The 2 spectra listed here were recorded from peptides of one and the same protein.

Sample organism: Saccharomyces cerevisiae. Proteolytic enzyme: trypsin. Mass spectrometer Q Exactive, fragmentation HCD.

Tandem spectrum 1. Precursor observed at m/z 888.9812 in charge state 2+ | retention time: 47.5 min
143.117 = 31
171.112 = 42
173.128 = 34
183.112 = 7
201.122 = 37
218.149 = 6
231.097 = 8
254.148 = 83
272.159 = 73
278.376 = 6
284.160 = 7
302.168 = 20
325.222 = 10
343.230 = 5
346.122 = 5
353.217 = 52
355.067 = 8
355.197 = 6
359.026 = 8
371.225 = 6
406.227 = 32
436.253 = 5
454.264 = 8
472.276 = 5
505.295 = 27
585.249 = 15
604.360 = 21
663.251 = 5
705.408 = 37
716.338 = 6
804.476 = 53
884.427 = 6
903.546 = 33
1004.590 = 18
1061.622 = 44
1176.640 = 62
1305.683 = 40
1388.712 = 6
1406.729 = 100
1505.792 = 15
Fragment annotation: 143.117 (a2+), 171.112 (b2+), 201.122 (y2-NH3+), 218.149 (y2+), 231.097 (internal TE), 254.148 (b3-H2O+), 272.159 (b3+), 302.168 (y3-NH3+), 343.230 (a4+), 346.122 (internal TED), 353.217 (b4-H2O+), 371.225 (b4+), 406.227 (y4+), 454.264 (b5-H2O+), 472.276 (b5+), 505.295 (y5+), 604.360 (y6+), 705.408 (y7+), 716.338 (b7+), 804.476 (y8+), 903.546 (y9+), 1004.590 (y10+), 1061.622 (y11+), 1176.640 (y12+), 1305.683 (y13+), 1388.712 (y14-H2O+), 1406.729 (y14+), 1505.792 (y15+)
Candidate peptides: {"AVTVTEDGTVVTVVSTAK": "99%"}

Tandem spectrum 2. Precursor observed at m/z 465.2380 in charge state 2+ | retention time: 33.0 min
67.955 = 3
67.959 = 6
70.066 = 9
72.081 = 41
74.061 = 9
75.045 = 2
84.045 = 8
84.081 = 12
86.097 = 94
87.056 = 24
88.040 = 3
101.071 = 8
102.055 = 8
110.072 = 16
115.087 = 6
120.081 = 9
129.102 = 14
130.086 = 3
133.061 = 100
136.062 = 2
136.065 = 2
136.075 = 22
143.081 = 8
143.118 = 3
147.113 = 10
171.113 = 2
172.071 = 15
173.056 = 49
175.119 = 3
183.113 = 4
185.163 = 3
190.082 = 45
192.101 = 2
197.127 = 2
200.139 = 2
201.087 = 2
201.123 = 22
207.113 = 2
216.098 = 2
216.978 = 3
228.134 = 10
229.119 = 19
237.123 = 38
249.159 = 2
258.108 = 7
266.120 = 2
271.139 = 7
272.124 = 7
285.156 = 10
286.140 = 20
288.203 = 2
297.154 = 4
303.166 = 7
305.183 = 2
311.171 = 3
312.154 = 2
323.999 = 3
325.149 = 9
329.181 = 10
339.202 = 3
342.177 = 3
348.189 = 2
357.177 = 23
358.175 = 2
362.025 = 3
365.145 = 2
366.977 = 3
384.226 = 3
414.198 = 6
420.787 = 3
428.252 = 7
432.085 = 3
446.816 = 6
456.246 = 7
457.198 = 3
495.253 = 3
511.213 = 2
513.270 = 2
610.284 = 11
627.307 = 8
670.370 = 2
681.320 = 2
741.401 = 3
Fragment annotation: 72.081 (Imm-V), 84.045 (Imm-E-H2O), 86.097 (Imm-L/I), 87.056 (Imm-N), 102.055 (Imm-E), 133.061 (y1+), 143.118 (internal AV-CO), 171.113 (internal AV), 172.071 (y2-H2O+), 173.056 (y2-NH3+), 190.082 (y2+), 200.139 (internal NL-CO), 201.123 (a2+), 228.134 (internal NL), 229.119 (b2+), 258.108 (internal EGA), 271.139 (internal VGN), 285.156 (y3-H2O+), 286.140 (b3+), 303.166 (y3+), 329.181 (a4+), 342.177 (internal AVGN), 357.177 (b4+), 384.226 (internal VGNL), 428.252 (a5+), 456.246 (b5+), 495.253 (b6-H2O+), 513.270 (b6+), 610.284 (b7-NH3+), 627.307 (b7+)
Candidate peptides: {"VEGAVGNLGN": "99%"}

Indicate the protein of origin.
Large ribosomal subunit protein eL22A (RPL22A, P05749).

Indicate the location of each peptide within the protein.
VEGAVGNLGN (43-52), AVTVTEDGTVVTVVSTAK (53-70).

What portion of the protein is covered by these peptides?
Together they cover 28 out of 121 residues (23%).